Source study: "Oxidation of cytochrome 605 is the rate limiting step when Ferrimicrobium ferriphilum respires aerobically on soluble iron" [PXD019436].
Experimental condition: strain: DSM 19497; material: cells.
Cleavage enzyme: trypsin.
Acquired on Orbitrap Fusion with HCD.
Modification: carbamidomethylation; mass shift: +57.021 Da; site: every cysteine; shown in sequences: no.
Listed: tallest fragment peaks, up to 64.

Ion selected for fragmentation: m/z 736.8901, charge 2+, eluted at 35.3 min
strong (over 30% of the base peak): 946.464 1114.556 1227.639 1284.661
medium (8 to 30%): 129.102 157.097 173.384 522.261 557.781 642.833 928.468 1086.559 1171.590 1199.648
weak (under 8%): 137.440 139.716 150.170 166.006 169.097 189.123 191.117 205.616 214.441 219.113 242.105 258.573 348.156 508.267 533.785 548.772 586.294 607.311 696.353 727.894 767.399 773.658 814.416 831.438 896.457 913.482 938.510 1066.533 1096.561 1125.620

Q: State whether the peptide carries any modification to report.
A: No, none to report.

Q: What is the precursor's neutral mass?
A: Take the m/z, subtract 1.00728, multiply what remains by 2, and you get 1471.766 Da.

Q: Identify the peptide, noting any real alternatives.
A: AFEIVRDDPALGVA [99%]

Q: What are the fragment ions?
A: 129.102 [internal GV-CO] | 157.097 [internal GV] | 169.097 [internal PA] | 189.123 [y2] | 191.117 [a2] | 219.113 [b2] | 348.156 [b3] | 522.261 [b9(2+)] | 548.772 [b10-H2O(2+)] | 557.781 [b10(2+)] | 642.833 [b12(2+)] | 814.416 [b7-NH3] | 831.438 [b7] | 896.457 [y9-NH3] | 913.482 [y9] | 946.464 [b8] | 1086.559 [a10] | 1114.556 [b10] | 1125.620 [y11] | 1199.648 [a11] | 1227.639 [b11] | 1284.661 [b12]

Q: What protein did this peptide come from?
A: 1,4-dihydroxy-2-naphthoyl-CoA synthase (menB1, A0A0D8FU93), residues 48 to 61.

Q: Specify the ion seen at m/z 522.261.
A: The peak at m/z 522.261 is the ion b9(2+), which here means the first 9 residues (AFEIVRDDP), charge 2+.